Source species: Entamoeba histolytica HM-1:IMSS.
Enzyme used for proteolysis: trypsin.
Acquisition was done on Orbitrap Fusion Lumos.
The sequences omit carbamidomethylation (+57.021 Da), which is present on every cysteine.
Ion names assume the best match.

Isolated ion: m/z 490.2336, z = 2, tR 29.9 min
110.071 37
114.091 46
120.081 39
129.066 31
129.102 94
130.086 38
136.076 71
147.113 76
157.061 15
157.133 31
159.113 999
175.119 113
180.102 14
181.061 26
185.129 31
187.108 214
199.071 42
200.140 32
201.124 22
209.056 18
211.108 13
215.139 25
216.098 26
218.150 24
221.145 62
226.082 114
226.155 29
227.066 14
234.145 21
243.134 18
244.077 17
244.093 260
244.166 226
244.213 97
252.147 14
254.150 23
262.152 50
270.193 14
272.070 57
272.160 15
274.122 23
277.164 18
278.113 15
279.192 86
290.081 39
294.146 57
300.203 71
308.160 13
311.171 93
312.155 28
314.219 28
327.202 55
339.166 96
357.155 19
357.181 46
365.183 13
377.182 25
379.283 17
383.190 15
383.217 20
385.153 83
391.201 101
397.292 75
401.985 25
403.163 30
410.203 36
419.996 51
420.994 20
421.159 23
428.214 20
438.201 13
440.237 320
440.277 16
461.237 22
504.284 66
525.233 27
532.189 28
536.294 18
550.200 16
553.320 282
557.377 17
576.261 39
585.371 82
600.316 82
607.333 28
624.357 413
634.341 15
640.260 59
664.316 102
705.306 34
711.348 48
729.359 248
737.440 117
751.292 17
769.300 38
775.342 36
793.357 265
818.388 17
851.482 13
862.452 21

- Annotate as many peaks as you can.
  - y1-H2O+, 129.10
- y1-NH3+, 130.09
- y1+, 147.11
- a2+, 159.11
- b2+, 187.11
- y2-H2O+, 226.16
- y2+, 244.17
- y3-CH4SO+, 327.20
- internal ECI-H2O, 385.15
- y3+, 391.20
- internal ECI, 403.16
- internal CIM[Oxidation], 421.16
- y7-NH3++, 438.20
- y4+, 504.28
- internal ECIM[Oxidation], 550.20
- y5-CH4SO+, 600.32
- y5+, 664.32
- y6-CH4SO+, 729.36
- y6-H2O+, 775.34
- y6+, 793.36

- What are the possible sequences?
  SVECIM[Oxidation]PK
Reliability: firm, 99%